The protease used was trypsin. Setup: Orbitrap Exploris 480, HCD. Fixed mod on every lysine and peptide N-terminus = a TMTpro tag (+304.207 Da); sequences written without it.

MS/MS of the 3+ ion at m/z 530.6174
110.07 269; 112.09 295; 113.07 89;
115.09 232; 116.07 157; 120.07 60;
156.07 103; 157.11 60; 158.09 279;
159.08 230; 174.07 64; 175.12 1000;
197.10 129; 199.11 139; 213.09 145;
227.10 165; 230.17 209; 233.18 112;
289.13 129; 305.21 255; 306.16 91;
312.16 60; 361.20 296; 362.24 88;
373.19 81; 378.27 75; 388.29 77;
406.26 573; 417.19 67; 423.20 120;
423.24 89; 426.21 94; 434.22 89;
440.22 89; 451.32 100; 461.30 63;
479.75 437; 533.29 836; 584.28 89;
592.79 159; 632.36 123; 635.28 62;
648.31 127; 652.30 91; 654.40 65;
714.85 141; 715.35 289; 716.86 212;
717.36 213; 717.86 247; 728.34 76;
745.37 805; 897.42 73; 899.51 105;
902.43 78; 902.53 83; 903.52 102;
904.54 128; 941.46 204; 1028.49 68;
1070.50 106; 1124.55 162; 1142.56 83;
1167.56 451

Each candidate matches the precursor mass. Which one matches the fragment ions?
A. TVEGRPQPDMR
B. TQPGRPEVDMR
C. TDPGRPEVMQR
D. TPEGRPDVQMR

(D)

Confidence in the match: very strong
Peaks accounted for:
- y1+, 175.12
- y4+, 533.29
- y6+, 745.37
- b1+, 406.26
- y10-NH3+, 1167.56
- y8++, 479.75
- imm. R-NH3, 112.09
- y1-NH3+, 158.09
- intact tag, 305.21
- y8-NH3+, 941.46
- PE internal, 227.10
- y10++, 592.79
- PD internal, 213.09
- PE-CO internal, 199.11
- y2-NH3+, 289.13
- y5+, 648.31
- b3+, 632.36
- y9-NH3+, 1070.50
- GRPD internal, 426.21
- PEGRPD internal, 652.30
- y2+, 306.16
- y10-NH3++, 584.28
- b5++, 423.24
- y3+, 434.22
- y6++, 373.19
- y6-NH3+, 728.34
- a1+, 378.27
- y3-NH3+, 417.19
- PDV internal, 312.16
- y1-H2O+, 157.11